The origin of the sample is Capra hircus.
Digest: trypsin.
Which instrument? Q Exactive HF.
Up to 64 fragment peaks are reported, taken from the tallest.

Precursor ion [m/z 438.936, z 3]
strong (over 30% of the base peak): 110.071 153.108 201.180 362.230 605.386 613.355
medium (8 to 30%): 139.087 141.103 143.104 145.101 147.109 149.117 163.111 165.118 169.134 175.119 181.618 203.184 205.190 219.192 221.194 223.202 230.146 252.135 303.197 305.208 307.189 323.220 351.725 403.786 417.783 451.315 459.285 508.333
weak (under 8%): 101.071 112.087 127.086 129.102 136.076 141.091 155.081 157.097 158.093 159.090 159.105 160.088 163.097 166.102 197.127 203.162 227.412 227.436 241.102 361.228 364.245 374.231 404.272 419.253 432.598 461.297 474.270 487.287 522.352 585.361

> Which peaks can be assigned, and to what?
y1 +K[iTRAQ8plex] = 451.315; y2 +G = 508.333; y3 +P = 605.386; y3 2+ = 303.197; y4 2+ +P = 351.725; b1 +[iTRAQ8plex]-G = 362.230; b2 +P = 459.285; b4 +PG = 613.355; a4 = 585.361; whole tag = 305.208

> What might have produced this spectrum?
[iTRAQ8plex]-GPPGPPGK[iTRAQ8plex] (99%)

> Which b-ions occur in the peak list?
b1, b2 and b4.

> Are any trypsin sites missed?
There are none.

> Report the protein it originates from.
Thrombospondin-like N-terminal domain-containing protein (A0A8C2PEU7), residues 1473 to 1480 (shared; other genes: 28).